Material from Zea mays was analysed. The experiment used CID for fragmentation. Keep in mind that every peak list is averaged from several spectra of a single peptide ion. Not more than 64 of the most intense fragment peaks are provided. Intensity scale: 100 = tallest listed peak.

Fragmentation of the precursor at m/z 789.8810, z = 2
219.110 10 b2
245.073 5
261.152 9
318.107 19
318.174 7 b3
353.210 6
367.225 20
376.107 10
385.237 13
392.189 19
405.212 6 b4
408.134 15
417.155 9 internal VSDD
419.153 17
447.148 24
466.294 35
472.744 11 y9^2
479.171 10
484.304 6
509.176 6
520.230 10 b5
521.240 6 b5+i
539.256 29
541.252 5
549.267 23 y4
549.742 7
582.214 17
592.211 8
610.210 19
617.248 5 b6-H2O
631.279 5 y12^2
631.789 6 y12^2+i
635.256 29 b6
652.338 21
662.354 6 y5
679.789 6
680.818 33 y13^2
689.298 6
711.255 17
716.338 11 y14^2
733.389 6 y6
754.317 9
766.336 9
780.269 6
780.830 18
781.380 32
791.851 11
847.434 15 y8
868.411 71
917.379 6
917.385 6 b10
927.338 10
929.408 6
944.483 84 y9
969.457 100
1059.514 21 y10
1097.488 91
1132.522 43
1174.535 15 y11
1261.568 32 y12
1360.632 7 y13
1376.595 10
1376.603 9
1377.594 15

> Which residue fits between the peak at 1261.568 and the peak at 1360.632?
The match is valine (V): gap 99.064, residue mass 99.068.

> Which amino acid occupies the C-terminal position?
R, arginine.

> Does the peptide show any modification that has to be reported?
None to report.

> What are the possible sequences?
FAVSDDPGGALSTWR, 99%